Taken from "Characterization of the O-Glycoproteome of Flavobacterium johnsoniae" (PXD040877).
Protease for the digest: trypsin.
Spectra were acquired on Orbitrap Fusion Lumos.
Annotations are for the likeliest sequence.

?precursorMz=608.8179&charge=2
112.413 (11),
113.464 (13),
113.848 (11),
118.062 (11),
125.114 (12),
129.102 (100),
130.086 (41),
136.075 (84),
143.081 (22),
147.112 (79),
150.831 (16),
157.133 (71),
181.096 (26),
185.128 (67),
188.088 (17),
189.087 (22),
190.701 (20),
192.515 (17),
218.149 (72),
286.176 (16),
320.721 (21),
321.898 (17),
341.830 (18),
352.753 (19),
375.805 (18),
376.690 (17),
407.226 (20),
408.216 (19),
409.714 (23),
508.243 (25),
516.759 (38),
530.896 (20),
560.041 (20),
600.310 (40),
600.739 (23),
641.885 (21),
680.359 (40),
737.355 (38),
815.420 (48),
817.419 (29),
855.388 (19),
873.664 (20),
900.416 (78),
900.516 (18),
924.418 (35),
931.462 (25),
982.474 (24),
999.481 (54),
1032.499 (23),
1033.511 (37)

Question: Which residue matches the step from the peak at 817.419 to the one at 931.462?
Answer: The gap equals 114.043 and corresponds to asparagine (N), which has a residue mass of 114.043.

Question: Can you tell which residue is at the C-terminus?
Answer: Lysine [K].

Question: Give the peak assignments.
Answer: 147.112 y1 +K; 218.149 y2 +A; 680.359 y6; 817.419 y7 +H; 931.462 y8 +N; 1032.499 y9 +T; 516.759 y9²⁺; 185.128 b2 +AL; 286.176 b3 +T; 737.355 b7; 900.416 b8 +Y; 999.481 b9 +V; 129.102 y1-H2O; 130.086 y1-NH3; 508.243 y9-NH3²⁺; 157.133 a2; 600.310 precursor-NH3²⁺; 136.075 Y immonium

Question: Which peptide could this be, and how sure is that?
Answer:
* ALTNHAEYVAK (99%)

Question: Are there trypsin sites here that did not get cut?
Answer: Zero missed sites.